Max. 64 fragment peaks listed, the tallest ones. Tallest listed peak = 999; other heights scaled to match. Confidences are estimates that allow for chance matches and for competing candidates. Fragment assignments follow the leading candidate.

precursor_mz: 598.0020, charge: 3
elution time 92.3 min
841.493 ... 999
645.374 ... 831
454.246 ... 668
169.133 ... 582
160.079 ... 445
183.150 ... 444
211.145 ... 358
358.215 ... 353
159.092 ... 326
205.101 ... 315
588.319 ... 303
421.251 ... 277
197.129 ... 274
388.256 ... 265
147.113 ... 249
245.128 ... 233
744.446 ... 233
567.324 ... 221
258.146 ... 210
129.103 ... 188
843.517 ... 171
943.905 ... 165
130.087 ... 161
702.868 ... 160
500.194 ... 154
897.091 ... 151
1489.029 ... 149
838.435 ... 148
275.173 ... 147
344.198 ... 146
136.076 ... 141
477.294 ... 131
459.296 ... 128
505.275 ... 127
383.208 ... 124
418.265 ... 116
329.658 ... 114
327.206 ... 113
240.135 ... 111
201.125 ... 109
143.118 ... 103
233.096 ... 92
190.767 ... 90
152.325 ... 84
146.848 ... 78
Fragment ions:
ion	m/z
y1-H2O	129.103
y1-NH3	130.087
y1	147.113
imm. W	159.092
a2	205.101
b2	233.096
y2-NH3	258.146
y2	275.173
PLF internal	358.215
PVW internal	383.208
y3	388.256
y7^2	421.251
PVWA internal	454.246
y4	459.296
y5	645.374
y6	744.446
y7	841.493
Putative peptide: MTPLFFTLPVWALQK (99%)
Modified residues: none | Precursor error: +2.7 ppm | Explained intensity: 51% | Bond coverage: 8 of 14 | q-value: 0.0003 | Order not fixed by the main ion series: M1-T2, P3-L8

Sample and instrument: The peptides come from proteins digested with trypsin. Spectra were acquired by HCD fragmentation.